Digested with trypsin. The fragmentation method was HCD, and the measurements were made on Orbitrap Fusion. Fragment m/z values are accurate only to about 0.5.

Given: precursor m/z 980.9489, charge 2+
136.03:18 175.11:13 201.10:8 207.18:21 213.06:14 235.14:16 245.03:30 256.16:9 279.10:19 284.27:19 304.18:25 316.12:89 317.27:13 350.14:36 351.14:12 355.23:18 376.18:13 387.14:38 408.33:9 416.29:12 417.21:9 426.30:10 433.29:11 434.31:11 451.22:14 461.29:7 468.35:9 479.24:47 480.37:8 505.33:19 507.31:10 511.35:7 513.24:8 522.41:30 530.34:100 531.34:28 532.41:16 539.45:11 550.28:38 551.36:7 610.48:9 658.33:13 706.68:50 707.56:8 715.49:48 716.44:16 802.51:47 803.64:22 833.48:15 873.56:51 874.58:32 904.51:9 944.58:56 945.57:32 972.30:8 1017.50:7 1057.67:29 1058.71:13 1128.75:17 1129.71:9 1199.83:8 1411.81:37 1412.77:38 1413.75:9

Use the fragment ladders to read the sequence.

Precursor m/z 980.9489 at 2+ works out to 1959.883 Da neutral mass.

Here is the y series, read from the C-terminus and starting from water plus a proton (19.018):
y1 175.11: +156.09 = R
y2 304.18: +129.07 = E
y3 433.29: +129.11 = E
y4 530.34: +97.05 = P
y6 715.49: +185.15 = possibly A + N, or G + K/Q (order not shown)
y7 802.51: +87.02 = S
y8 873.56: +71.05 = A
y9 944.58: +71.02 = A
y10 1057.67: +113.09 = L/I
y11 1128.75: +71.08 = A
y12 1199.83: +71.08 = A
y14 1411.81: +211.98 = possibly D + P, or L/I + V (order not shown)
MH+ minus the last y ion: 549.08 = an unassigned stretch

Stepping through the b ions from the N-terminus, beginning from a proton (1.007):
b2 235.14: +234.13 = possibly A + Y, or F + S, or H + P, or M(+15.99) + S (order not shown)
b3 350.14: +115.00 = D
b4 479.24: +129.10 = E
b5 550.28: +71.04 = A
b(n) 833.48: +283.20 = possibly P + W (order not shown)
b(n) 904.51: +71.03 = A
b(n) 1017.50: +112.99 = L/I

Sequence with mass gaps: {234.13}DEA{211.98}AALAAS{185.15}PEER. Mass does not tell L from I, so L stands for either.

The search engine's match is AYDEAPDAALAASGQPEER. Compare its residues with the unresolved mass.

AY accounts for the 234.13 gap (calc. 234.100).
PD accounts for the 211.98 gap (calc. 212.080).
GQ accounts for the 185.15 gap (calc. 185.080).
Whole peptide: calculated 1959.881 Da, measured 1959.883.

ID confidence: very strong
Peak assignments:
- y1, 175.11
- y2, 304.18
- y3, 433.29
- y4, 530.34
- y6, 715.49
- y7, 802.51
- y8, 873.56
- y9, 944.58
- y10, 1057.67
- y11, 1128.75
- y12, 1199.83
- y14, 1411.81
- y14^2+, 706.68
- b2, 235.14
- b3, 350.14
- b4, 479.24
- b5, 550.28
- b8, 833.48
- b9, 904.51
- b10, 1017.50
- y3-NH3, 416.29
- y4-NH3, 513.24
- b4-H2O, 461.29
- a2, 207.18
- a4, 451.22
- prec-H2O^2+, 972.30
- b3 iso1, 351.14
- b4 iso1, 480.37
- y4 iso1, 531.34
- b5 iso1, 551.36
- y6 iso1, 716.44
- y7 iso1, 803.64
- y8 iso1, 874.58
- y9 iso1, 945.57
- y10 iso1, 1058.71
- y11 iso1, 1129.71
- y14 iso1, 1412.77